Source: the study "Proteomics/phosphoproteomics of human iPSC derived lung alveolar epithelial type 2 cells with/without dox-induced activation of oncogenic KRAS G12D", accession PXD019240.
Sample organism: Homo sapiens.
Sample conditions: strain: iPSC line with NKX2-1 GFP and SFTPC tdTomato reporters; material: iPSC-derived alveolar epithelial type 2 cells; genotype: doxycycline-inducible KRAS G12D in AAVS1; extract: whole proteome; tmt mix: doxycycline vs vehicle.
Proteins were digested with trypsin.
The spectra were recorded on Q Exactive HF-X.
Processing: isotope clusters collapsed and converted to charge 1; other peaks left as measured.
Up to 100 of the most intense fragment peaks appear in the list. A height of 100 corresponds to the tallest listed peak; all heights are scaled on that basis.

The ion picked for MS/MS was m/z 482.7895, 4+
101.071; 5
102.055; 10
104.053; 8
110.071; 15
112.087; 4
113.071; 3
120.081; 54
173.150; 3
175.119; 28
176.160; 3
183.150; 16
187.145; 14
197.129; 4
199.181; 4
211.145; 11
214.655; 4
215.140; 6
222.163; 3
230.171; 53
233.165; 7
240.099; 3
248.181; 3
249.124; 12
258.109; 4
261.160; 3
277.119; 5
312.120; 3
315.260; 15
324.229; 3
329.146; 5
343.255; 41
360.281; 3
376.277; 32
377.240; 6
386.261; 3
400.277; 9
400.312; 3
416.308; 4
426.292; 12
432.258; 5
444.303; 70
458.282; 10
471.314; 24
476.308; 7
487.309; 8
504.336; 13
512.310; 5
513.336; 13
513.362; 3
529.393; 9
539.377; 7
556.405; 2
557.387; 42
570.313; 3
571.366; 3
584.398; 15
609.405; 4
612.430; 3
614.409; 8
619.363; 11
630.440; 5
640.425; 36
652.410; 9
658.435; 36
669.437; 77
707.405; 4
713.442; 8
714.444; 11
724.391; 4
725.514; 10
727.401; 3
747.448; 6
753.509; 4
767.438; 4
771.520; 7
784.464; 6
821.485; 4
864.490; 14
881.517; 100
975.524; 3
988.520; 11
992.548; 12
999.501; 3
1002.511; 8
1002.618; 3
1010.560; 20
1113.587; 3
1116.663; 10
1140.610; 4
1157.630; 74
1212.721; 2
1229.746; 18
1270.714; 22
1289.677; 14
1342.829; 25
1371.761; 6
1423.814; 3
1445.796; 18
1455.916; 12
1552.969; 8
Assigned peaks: immonium E at 102.06, immonium H at 110.07, immonium R-NH3 at 112.09, immonium F at 120.08, y1+ at 175.12, int TL-CO at 187.15, int TL-H2O at 197.13, int TL at 215.14, whole tag at 230.17, int LF-CO at 233.17, int FE-CO at 249.12, int LF at 261.16, int FE at 277.12, a1+ at 315.26, b1+ at 343.26, a2+ at 416.31, b2-H2O+ at 426.29, y5-H2O++ at 432.26, b2+ at 444.30, a3+ at 529.39, b3-H2O+ at 539.38, b3+ at 557.39, y7-H2O++ at 570.31, a4+ at 630.44, b4-H2O+ at 640.43, y3-NH3+ at 652.41, b4+ at 658.44, y3+ at 669.44, int PDHK(tmt) at 707.41, b5-H2O+ at 753.51, y4-NH3+ at 767.44, b5+ at 771.52, y4+ at 784.46, y5-NH3+ at 864.49, y5+ at 881.52, y6-H2O+ at 992.55, y6+ at 1010.56, y7-NH3+ at 1140.61, y7+ at 1157.63, y8+ at 1270.71, y9+ at 1371.76
First choice: (tmt)-ITLTLFEPDHK(tmt)R, probability 99%
Calculated monoisotopic mass: 1927.1297 Da
Error: -0.4 ppm
Share of listed intensity explained: 66%
Protein: Ubinuclein-1 (UBN1, Q9NPG3)
Protein positions: 47-58
Taxon: Homo sapiens
Precursor neutral mass: 1927.129 Da